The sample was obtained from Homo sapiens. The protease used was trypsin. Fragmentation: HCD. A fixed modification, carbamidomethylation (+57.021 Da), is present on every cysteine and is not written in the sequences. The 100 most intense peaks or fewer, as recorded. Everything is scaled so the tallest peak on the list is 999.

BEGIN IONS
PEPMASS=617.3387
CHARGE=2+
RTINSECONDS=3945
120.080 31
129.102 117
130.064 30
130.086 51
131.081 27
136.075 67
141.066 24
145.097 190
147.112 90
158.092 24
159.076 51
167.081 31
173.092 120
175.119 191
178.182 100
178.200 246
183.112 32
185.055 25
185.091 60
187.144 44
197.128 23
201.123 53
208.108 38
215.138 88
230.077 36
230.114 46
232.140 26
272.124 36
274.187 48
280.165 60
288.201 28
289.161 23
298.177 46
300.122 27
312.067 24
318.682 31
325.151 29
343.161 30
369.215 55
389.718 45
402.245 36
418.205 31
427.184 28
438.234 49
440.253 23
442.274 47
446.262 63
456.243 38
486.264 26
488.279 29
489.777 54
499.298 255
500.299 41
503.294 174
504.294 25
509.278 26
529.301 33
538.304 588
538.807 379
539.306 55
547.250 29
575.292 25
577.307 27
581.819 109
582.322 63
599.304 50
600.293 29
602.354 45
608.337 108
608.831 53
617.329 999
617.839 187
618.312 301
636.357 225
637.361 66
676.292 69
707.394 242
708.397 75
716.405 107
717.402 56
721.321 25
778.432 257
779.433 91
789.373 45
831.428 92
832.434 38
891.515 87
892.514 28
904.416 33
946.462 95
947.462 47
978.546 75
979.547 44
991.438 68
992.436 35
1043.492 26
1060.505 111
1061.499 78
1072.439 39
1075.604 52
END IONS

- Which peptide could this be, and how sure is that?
  1. ASPSLAAHGPLGR (confidence 0.99)

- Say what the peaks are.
  131.081 [a2] | 141.066 [b2-H2O] | 158.092 [y1-NH3] | 159.076 [b2] | 167.081 [internal SP-H2O] | 175.119 [y1] | 183.112 [internal SL-H2O] | 185.091 [internal SP] | 201.123 [internal SL] | 232.140 [y2] | 272.124 [internal SPS] | 280.165 [internal PSL-H2O] | 298.177 [internal PSL] | 318.682 [y6(2+)] | 325.151 [b4-H2O] | 343.161 [b4] | 369.215 [internal PSLA] | 389.718 [y8(2+)] | 438.234 [b5-H2O] | 440.253 [internal PSLAA] | 442.274 [y4] | 446.262 [y9(2+)] | 456.243 [b5] | 489.777 [y10(2+)] | 499.298 [y5] | 500.299 [y5 iso1] | 529.301 [y11-H2O(2+)] | 538.304 [y11(2+)] | 538.807 [y11(2+) iso1] | 539.306 [y11(2+) iso2] | 577.307 [internal PSLAAH] | 581.819 [y12(2+)] | 582.322 [y12(2+) iso1] | 608.337 [precursor-H2O(2+)] | 636.357 [y6] | 637.361 [y6 iso1] | 707.394 [y7] | 708.397 [y7 iso1] | 778.432 [y8] | 779.433 [y8 iso1] | 891.515 [y9] | 892.514 [y9 iso1] | 978.546 [y10] | 979.547 [y10 iso1] | 1075.604 [y11]

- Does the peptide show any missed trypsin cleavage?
  Zero missed sites.

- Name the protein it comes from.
  Platelet glycoprotein IX (GP9, P14770), residues 114 to 126.

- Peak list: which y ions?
  y1, y2, y4, y5, y6, y7, y8, y9, y10, y11 and y12.

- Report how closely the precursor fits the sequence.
  The deviation from the calculated m/z of 617.3386 is +0.2 ppm.